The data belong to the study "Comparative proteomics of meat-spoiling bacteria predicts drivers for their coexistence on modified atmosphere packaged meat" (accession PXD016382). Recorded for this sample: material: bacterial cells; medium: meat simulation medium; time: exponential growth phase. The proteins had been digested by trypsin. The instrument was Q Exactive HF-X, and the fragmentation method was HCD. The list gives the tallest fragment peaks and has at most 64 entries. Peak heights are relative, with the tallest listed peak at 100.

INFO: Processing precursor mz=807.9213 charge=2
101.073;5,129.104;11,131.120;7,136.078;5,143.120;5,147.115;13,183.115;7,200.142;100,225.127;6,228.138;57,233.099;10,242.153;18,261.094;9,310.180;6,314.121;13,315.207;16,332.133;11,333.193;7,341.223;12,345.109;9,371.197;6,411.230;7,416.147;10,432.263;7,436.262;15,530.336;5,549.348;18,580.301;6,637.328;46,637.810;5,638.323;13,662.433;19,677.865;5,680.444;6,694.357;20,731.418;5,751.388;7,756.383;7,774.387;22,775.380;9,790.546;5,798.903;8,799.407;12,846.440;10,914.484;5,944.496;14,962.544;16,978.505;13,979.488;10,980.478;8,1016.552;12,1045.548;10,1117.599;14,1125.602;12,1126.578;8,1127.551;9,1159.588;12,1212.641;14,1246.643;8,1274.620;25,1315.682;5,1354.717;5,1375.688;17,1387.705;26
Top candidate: NILDNTGIHPETYK - very strong
Mods: none | Formula: C71H111N19O24 | Calculated monoisotopic mass: 1613.8049 Da | Share of listed intensity explained: 49% | Bond coverage: 10 of 13 | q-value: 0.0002
Assignments:
| m/z | ion |
|---|---|
| 200.142 | a(2) |
| 228.138 | b(2) |
| 637.328 | y(5) |
| 1387.705 | y(12) |
| 1274.620 | y(11) |
| 774.387 | y(6) |
| 694.357 | y(12)++ |
| 944.496 | y(8) |
| 147.115 | y(1) |
| 799.407 | prec-NH3++ |
| 341.223 | b(3) |
| 1159.588 | y(10) |
| 129.104 | y(1)-H2O |
| 1045.548 | y(9) |
| 411.230 | y(3) |
| 756.383 | y(6)-H2O |
| 580.301 | y(10)++ |
| 310.180 | y(2) |
| 136.078 | Imm-Y |
| 637.810 | y(11)++ |
Apparently also in the isolation window: EMAASYGFDISKPAK, 2+, precursor 807.91. Ions: b(2) 261.094, y(3) 315.207, b(3) 332.133, y(5) 530.336, y(9) 962.544, y(10) 1125.602, y(11) 1212.641, y(13) 1354.717